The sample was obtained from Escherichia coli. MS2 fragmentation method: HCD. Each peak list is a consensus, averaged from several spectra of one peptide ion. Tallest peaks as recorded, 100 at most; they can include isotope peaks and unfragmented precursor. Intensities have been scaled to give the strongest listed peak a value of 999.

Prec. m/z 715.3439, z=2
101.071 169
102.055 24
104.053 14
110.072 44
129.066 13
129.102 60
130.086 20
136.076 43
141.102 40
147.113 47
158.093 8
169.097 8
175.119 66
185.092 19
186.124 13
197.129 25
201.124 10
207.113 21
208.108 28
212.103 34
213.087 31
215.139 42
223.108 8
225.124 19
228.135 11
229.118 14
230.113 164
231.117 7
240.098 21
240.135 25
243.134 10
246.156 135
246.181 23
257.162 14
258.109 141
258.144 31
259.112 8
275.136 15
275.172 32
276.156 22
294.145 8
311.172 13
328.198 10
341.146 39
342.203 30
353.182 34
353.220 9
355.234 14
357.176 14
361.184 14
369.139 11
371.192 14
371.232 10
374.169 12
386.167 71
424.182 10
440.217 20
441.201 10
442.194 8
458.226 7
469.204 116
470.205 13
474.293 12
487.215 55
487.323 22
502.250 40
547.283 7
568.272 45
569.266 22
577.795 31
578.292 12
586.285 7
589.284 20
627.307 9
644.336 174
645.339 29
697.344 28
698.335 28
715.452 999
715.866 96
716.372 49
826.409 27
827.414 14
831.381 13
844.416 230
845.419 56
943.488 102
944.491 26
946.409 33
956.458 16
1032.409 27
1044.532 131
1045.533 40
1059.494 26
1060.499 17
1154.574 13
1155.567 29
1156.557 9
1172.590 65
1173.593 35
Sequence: EIQLDNQSPEEK
Reliability: 0.90
Mods: none | Calculated mass: 1428.6733 Da | Intensity explained: 14% | Order not fixed by the main ion series: E1-I2, N6-Q7, P9-E10
Assignments: {"101.07": "immonium Q", "129.10": "y1-18", "147.11": "y1", "215.14": "a2", "502.25": "y4", "353.18": "b3-18", "946.41": "y8", "258.14": "y2-18", "1059.49": "y9", "102.06": "a1", "276.16": "y2", "130.09": "y1-17", "589.28": "y5", "225.12": "b2-18", "1060.50": "y9 isotope", "371.19": "b3", "831.38": "y7", "243.13": "b2"}